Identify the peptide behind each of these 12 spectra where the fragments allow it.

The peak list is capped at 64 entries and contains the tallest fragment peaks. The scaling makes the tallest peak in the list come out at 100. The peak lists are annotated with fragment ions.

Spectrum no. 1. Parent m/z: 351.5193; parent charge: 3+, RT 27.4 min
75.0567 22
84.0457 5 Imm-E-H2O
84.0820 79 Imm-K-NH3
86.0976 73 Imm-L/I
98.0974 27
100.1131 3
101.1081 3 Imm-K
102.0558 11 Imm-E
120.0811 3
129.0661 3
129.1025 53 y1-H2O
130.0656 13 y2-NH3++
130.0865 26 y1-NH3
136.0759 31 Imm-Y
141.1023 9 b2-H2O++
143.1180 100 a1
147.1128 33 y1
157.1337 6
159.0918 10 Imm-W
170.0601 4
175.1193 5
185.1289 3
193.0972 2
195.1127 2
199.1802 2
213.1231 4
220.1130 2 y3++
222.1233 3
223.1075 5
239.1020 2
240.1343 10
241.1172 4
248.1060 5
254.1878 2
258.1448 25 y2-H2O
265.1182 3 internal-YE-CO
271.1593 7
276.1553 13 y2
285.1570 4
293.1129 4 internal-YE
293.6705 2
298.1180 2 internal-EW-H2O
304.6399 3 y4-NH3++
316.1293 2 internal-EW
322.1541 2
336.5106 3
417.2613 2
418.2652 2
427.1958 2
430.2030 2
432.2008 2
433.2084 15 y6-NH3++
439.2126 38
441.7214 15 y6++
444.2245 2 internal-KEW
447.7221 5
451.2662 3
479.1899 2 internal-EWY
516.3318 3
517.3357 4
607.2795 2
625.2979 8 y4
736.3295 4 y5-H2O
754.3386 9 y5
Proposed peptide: [Carbamidomethyl]-IKEWYEK (90%)
Modifications: carbamidomethylation on the N-terminus

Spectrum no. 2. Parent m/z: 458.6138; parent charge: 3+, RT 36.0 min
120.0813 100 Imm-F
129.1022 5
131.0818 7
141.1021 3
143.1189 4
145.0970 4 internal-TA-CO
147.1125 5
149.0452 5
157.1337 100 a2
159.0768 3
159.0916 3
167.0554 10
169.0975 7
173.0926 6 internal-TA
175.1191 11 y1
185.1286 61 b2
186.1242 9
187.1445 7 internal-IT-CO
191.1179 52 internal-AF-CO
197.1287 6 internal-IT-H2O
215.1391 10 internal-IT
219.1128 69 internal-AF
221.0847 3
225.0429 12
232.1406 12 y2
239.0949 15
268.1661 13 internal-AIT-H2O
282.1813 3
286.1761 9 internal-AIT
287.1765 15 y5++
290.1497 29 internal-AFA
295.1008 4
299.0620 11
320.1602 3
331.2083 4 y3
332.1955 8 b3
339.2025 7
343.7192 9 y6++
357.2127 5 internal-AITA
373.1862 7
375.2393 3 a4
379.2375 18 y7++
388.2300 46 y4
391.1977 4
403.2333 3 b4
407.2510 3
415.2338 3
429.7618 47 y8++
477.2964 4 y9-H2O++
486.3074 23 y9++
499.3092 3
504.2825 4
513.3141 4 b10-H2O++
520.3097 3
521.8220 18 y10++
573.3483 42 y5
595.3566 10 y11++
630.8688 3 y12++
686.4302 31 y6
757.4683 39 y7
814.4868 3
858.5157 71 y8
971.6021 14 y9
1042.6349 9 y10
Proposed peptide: IAFAITAIK[Carbamidomethyl]GVGR (90%)
Modifications: carbamidomethylation on K9

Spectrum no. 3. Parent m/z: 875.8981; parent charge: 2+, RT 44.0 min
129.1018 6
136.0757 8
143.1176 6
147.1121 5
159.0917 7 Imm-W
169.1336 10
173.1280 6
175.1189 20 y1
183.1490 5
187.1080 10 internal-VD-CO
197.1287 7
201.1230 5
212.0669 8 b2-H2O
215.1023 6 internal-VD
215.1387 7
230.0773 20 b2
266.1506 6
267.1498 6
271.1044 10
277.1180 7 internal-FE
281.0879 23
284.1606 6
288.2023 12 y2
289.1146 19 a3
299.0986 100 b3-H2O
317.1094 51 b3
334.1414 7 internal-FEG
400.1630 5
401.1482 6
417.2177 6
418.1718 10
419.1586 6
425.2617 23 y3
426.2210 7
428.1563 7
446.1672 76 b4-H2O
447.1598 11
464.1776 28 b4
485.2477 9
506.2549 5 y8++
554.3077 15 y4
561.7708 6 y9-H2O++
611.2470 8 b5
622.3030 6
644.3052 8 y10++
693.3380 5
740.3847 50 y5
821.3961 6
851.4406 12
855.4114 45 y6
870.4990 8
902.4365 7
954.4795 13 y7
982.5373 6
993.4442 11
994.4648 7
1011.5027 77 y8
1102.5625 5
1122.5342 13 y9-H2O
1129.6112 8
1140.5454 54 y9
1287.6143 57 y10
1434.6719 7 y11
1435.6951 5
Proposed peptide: [Formyl]-SNSFFEGVDWEHIR (90%)
Modifications: formylation on the N-terminus

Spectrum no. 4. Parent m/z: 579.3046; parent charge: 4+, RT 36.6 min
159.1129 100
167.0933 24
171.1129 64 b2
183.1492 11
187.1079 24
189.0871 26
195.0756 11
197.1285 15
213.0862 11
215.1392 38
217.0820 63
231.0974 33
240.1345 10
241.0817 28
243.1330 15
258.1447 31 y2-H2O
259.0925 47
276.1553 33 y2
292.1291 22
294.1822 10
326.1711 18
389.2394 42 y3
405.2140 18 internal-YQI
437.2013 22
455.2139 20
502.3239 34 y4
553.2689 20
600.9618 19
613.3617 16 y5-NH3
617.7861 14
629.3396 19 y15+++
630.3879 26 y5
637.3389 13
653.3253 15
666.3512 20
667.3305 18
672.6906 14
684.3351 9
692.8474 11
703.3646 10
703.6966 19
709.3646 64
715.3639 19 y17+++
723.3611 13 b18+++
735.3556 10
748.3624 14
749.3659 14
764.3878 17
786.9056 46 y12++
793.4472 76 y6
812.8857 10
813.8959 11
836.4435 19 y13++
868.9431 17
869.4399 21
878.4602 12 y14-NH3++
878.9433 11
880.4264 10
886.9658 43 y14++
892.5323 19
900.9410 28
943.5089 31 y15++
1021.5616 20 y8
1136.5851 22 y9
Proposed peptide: GLEEITVH[Carbamidomethyl]NKDEVYQILEK (50%); GLEEITVHNK[Carbamidomethyl]DEVYQILEK (20%)
The site of the modification is ambiguous.

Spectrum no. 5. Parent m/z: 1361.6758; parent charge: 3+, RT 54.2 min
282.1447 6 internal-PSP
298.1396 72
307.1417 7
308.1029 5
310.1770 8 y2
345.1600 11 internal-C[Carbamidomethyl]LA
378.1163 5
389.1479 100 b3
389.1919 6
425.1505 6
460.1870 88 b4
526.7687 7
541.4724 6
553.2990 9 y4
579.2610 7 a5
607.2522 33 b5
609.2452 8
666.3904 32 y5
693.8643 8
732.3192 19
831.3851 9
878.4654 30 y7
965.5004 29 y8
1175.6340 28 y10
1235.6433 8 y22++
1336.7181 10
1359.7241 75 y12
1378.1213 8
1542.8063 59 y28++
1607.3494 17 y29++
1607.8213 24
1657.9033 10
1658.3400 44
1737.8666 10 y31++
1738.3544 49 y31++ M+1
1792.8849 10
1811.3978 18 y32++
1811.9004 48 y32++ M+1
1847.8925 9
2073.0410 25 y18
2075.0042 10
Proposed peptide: DC[Carbamidomethyl]LAFC[Carbamidomethyl]TEPVFASLANVLGNWENLPSPISPDIKDYK at M+2 (85%)
Modifications: carbamidomethylation on C2 and carbamidomethylation on C6

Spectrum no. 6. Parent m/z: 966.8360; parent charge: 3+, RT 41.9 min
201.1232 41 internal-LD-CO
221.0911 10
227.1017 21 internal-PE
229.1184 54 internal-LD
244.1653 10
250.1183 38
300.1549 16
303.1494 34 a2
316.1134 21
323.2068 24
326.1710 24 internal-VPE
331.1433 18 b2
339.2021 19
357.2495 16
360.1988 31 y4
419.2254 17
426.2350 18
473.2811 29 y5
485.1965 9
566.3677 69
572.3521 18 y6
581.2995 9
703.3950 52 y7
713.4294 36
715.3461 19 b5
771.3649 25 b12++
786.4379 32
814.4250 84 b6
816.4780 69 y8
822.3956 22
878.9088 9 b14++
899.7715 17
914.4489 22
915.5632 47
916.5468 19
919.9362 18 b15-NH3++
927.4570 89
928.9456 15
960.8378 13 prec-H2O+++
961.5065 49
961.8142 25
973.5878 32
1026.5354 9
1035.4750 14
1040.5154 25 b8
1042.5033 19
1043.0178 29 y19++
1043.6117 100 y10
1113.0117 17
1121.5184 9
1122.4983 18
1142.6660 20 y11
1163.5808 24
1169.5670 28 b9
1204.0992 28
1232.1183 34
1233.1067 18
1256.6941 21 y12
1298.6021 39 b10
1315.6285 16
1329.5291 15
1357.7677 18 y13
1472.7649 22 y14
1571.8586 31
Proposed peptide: [Carbamidomethyl]-C[Carbamidomethyl]LLDRVPEEEKDTNVQVLMVLGAGR (65%)

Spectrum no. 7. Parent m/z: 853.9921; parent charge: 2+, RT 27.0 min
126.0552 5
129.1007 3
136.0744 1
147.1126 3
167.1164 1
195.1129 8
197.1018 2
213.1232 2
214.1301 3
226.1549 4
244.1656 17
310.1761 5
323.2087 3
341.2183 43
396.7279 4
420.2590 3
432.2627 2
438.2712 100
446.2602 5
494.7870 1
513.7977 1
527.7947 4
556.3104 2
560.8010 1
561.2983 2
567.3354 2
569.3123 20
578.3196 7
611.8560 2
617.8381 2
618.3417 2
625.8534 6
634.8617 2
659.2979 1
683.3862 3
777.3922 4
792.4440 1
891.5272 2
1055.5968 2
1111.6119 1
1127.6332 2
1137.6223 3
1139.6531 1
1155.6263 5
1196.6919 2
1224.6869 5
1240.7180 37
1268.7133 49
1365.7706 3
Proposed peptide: not identified

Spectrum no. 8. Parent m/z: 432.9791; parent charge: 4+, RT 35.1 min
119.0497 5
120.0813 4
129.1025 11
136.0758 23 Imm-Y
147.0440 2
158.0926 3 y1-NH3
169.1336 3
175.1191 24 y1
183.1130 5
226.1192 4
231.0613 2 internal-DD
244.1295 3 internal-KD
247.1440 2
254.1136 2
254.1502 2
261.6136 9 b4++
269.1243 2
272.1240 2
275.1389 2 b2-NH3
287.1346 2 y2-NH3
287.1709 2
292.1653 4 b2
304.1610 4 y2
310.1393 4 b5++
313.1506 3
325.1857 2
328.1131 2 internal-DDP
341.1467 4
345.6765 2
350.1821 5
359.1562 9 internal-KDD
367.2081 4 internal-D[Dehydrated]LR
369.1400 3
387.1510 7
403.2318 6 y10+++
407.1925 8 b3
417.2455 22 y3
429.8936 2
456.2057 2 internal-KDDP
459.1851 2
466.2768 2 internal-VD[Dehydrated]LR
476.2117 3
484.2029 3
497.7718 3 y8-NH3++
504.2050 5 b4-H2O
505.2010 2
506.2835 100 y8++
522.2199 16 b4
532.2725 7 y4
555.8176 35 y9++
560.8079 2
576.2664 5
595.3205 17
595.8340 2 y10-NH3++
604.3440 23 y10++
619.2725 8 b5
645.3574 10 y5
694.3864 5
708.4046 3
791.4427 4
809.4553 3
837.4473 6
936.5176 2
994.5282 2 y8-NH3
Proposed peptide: YKDDPVD[Dehydrated]LRLDIER (85%)
Modifications: dehydration on D7

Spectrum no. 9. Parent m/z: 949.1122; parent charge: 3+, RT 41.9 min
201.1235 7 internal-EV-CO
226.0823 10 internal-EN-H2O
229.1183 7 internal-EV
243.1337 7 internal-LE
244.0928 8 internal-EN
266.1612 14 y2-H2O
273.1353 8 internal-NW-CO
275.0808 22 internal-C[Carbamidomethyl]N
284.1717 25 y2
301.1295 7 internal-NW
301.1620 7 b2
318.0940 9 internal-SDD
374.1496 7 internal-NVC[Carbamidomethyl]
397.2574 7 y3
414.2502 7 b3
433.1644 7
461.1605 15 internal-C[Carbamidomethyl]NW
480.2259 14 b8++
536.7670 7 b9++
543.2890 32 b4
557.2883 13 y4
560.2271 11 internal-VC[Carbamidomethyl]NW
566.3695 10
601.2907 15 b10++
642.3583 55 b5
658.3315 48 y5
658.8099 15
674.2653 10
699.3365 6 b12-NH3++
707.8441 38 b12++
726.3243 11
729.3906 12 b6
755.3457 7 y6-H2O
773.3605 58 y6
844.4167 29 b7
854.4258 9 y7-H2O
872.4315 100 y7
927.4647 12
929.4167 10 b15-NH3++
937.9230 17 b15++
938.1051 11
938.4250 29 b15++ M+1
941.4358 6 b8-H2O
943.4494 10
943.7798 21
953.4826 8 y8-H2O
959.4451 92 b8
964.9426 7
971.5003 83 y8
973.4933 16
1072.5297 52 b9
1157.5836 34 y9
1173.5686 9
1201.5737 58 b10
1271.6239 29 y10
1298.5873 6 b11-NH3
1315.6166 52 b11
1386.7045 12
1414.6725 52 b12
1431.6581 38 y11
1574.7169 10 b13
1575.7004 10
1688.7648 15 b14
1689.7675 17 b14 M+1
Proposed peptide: [Carbamidomethyl]-SRLEVSDDLENVC[Carbamidomethyl]NWVVDTC[Carbamidomethyl]LHK (45%); SRLE[Carbamidomethyl]VSDDLENVC[Carbamidomethyl]NWVVDTC[Carbamidomethyl]LHK (10%)
The site of the modification is ambiguous.

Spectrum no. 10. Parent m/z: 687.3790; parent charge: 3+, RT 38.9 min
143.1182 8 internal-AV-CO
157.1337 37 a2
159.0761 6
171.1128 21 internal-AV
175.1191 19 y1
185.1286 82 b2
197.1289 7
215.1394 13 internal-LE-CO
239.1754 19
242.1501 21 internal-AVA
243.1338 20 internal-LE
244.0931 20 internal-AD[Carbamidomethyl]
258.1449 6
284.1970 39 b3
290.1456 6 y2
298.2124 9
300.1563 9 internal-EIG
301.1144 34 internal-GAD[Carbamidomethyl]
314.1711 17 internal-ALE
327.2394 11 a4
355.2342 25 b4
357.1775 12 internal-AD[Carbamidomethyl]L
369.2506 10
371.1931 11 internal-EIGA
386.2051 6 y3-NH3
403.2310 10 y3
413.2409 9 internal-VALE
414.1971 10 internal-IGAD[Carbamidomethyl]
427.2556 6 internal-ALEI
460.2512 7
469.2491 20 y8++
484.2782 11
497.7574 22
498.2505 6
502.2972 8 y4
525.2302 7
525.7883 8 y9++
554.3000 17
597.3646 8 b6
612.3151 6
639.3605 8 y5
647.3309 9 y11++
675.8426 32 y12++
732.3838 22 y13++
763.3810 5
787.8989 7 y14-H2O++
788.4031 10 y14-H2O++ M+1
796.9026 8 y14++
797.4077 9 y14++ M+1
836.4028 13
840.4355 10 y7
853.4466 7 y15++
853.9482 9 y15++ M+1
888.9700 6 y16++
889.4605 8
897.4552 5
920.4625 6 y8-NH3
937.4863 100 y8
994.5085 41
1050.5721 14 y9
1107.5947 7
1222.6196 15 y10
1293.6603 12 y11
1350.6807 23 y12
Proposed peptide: IAVALEIGAD[Carbamidomethyl]LPSNHVIDR (70%)

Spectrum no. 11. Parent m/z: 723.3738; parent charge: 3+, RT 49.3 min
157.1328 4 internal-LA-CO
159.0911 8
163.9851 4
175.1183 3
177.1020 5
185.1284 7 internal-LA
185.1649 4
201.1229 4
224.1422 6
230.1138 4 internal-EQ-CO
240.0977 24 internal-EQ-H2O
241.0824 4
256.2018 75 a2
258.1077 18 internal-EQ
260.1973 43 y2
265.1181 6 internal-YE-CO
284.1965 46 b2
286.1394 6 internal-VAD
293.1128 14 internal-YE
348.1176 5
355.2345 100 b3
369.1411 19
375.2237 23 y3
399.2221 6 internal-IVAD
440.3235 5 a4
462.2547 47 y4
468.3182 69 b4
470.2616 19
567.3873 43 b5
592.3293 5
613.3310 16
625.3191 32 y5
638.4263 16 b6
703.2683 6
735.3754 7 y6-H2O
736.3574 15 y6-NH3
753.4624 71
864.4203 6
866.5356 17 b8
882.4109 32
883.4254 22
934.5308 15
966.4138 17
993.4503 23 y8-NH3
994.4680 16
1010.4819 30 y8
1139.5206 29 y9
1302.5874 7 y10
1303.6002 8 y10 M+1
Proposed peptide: [Carbamidomethyl]-LLAIVADLYEQEQYSDLK (75%)

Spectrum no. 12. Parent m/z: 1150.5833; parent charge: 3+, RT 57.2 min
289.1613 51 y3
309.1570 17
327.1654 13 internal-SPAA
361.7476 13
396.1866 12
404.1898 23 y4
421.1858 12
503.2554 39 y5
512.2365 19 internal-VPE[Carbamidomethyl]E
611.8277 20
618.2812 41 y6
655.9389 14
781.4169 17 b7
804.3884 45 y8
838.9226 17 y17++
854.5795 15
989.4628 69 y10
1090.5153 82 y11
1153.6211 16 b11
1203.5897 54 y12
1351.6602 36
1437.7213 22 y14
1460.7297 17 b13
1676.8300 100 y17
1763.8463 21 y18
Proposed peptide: IGVPE[Carbamidomethyl]EVSSVVC[Carbamidomethyl]FLLSPAASFITGQSVDVDGGR (15%); IGVPEE[Carbamidomethyl]VSSVVC[Carbamidomethyl]FLLSPAASFITGQSVDVDGGR (15%)
The site of the modification is ambiguous.

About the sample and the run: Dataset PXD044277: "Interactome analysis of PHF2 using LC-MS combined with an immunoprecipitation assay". The sample comes from Homo sapiens. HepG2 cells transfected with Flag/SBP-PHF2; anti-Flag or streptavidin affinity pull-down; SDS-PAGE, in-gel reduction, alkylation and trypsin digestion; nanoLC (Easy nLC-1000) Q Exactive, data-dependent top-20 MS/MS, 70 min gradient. Sample details: strain: HepG2; material: cells; genotype: overexpression of Flag/SBP-tagged PHF2; extract: anti-Flag affinity pull-down; treatment: bait: Flag/SBP-PHF2. Proteins were subjected to digestion with trypsin. Spectra were acquired by HCD fragmentation; the instrument was Q Exactive.